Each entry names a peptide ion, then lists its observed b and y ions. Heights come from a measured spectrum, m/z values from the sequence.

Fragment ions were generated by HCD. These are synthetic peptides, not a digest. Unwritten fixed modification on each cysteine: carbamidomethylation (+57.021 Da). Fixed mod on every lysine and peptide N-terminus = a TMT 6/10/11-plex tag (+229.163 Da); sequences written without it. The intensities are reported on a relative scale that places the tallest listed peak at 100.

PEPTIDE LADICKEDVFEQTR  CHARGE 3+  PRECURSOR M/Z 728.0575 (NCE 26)
175.119	19	y1
276.167	3	y2
343.254	18	b1
404.225	22	y3
414.291	7	b2
529.318	58	b3
533.268	3	y4
580.349	10	b6++
642.402	5	b4
644.870	18	b7++
680.336	6	y5
690.870	5	y9++
702.384	100	b8++
751.918	19	b9++
770.885	6	y10++
779.405	36	y6
802.433	1	b5
825.452	11	b10++
827.427	54	y11++
884.940	6	y12++
889.974	22	b11++
894.432	5	y7
920.459	17	y13++
954.003	8	b12++
1004.527	11	b13++
1023.474	2	y8

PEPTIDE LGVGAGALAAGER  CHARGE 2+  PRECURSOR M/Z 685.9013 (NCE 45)
175.119	100	y1
304.162	6	y2
343.254	48	b1
361.183	12	y3
400.276	61	b2
432.220	12	y4
499.344	19	b3
503.257	10	y5
556.366	25	b4
616.341	4	y6
627.403	11	b5
684.424	49	b6
687.378	3	y7
744.400	6	y8
755.461	42	b7
815.437	3	y9
868.545	9	b8
872.458	10	y10
939.582	4	b9
971.527	3	y11
1028.548	12	y12

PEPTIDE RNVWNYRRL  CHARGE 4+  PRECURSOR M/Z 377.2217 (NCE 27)
193.639	26	b1++
250.661	26	b2++
288.203	9	y2
300.195	17	b3++
304.187	9	y4++
361.209	43	y5++
393.235	22	b4++
406.895	13	b7+++
450.256	83	b5++
454.248	100	y6++
458.928	9	b8+++
503.783	35	y7++
531.788	13	b6++
560.804	17	y8++
609.838	4	b7++

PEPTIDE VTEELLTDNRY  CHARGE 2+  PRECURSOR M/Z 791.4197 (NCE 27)
329.239	18	b1
338.182	1	y2
430.286	5	b2
452.225	100	y3
559.329	8	b3
567.252	3	y4
668.300	5	y5
688.371	16	b4
700.883	22	b10++
781.384	6	y6
801.456	20	b5
894.468	11	y7
914.540	20	b6
1015.587	7	b7
1023.511	8	y8
1130.614	76	b8
1244.657	2	b9
1253.601	25	y10

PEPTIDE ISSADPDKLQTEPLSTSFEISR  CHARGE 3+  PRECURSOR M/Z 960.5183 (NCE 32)
175.119	8	y1
262.151	3	y2
343.254	18	b1
375.235	8	y3
430.286	6	b2
504.278	2	y4
517.318	4	b3
568.801	1	y10++
588.355	4	b4
636.864	13	b8++
651.346	2	y5
693.406	16	b9++
703.382	100	b5
738.378	3	y6
757.435	20	b10++
807.959	9	b11++
839.426	3	y7
872.480	37	b12++
915.462	21	b7
921.006	2	b13++
926.458	5	y8
977.549	5	b14++
983.046	44	y15++
1021.065	2	b15++
1039.542	1	y9
1040.560	1	y16++
1071.588	2	b16++
1089.086	99	y17++
1115.104	1	b17++
1136.595	25	y10
1146.600	2	y18++
1182.118	2	y19++
1188.639	1	b18++
1225.634	2	y20++
1253.160	5	b19++
1265.637	4	y11
1269.150	10	y21++
1309.702	1	b20++
1353.218	3	b21++
1366.685	7	y12
1494.743	4	y13
1607.828	2	y14

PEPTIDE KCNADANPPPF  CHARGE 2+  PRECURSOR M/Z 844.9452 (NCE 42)
166.086	3	y1
263.139	80	y2
360.192	86	y3
457.245	14	y4
524.286	100	b5++
559.805	14	b6++
587.428	16	b1
616.827	29	b7++
665.353	4	b8++
747.459	3	b2
861.502	8	b3
932.539	3	b4
1047.566	24	b5
1118.603	4	b6
1232.646	9	b7

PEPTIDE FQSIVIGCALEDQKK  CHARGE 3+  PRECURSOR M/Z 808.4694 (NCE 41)
367.270	5	y2++
376.276	50	y1
377.239	60	b1
431.300	65	y3++
488.813	16	y4++
505.297	58	b2
553.335	7	y5++
592.329	100	b3
609.877	8	y6++
645.395	7	y7++
705.413	99	b4
725.410	5	y8++
733.534	15	y2
753.921	16	y9++
804.482	99	b5
810.463	10	y10++
859.997	7	y11++
861.592	26	y3
916.539	4	y12++
917.566	27	b6
960.055	3	y13++
974.587	12	b7
976.619	15	y4
1024.085	1	y14++
1024.566	3	b14++
1105.662	12	y5
1134.618	17	b8
1205.655	5	b9
1218.746	8	y6
1289.783	5	y7
1318.739	2	b10
1447.782	3	b11
1449.814	3	y8
1506.835	13	y9
1562.809	6	b12
1619.919	5	y10
1718.988	2	y11

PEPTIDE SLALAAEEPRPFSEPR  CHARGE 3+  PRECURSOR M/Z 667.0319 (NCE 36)
175.119	14	y1
272.172	100	y2
317.202	7	b1
366.687	1	y6++
430.286	7	b2
488.246	1	y4
493.264	46	y8++
501.323	15	b3
557.786	7	y9++
614.407	16	b4
634.364	7	b10++
685.445	16	b5
693.344	2	y12++
732.367	15	y6
749.886	2	y13++
756.482	11	b6
785.405	4	y14++
799.941	5	b13++
841.947	4	y15++
864.462	56	b14++
885.524	16	b7
912.988	3	b15++
985.521	2	y8
1014.567	19	b8

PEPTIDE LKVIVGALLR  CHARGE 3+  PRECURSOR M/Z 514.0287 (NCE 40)
175.119	87	y1
288.203	6	y2
343.254	19	b1
350.760	36	b2++
400.294	50	b3++
401.287	8	y3
456.836	47	b4++
472.324	3	y4
506.370	24	b5++
529.346	22	y5
534.881	86	b6++
570.399	100	b7++
599.416	19	y9++
626.941	23	b8++
628.414	33	y6
683.484	9	b9++
700.512	3	b2
741.498	24	y7
799.581	3	b3
840.567	20	y8
912.665	3	b4
1068.755	4	b6
1139.792	7	b7

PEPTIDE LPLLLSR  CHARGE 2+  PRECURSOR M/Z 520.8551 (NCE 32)
175.119	26	y1
262.151	3	y2
343.254	65	b1
349.732	2	y6++
375.235	2	y3
440.307	1	b2
488.319	3	y4
553.391	14	b3
601.403	2	y5
666.475	35	b4
698.456	100	y6
779.559	20	b5
866.591	14	b6

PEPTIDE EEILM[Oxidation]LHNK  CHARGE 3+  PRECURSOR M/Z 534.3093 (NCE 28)
314.192	64	y3++
359.213	2	b1
370.734	18	y4++
376.276	25	y1
444.252	10	y5++
488.255	9	b2
490.319	100	y2
500.794	4	y6++
556.305	26	b7++
557.336	5	y7++
601.339	20	b3
613.326	13	b8++
621.858	2	y8++
627.378	41	y3
714.424	29	b4
740.462	10	y4
861.459	22	b5
974.543	16	b6

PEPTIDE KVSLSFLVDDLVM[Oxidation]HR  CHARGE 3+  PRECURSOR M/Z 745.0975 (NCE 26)
175.119	7	y1
312.178	2	y2
387.268	2	b3++
443.810	7	b4++
459.213	2	y3
487.326	9	b5++
558.282	2	y4
560.860	13	b6++
617.402	24	b7++
666.936	20	b8++
671.366	7	y5
724.450	100	b9++
781.963	18	b10++
786.393	4	y6
838.505	4	b11++
888.040	2	b12++
901.420	7	y7
1000.488	4	y8

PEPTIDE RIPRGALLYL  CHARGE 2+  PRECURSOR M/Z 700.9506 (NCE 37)
132.102	13	y1
295.165	91	y2
386.271	96	b1
405.269	13	b5++
408.249	4	y3
440.788	28	b6++
497.330	65	b7++
499.355	15	b2
521.333	6	y4
553.872	100	b8++
596.408	7	b3
635.403	100	b9++
752.509	6	b4
902.546	59	y8
1015.630	63	y9
1106.736	6	b8

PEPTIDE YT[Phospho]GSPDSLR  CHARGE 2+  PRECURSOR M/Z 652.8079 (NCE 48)
175.119	100	y1
288.203	11	y2
375.235	94	y3
393.234	25	b1
490.262	2	y4
587.315	8	y5
674.347	2	y6
718.301	1	b4
731.368	8	y7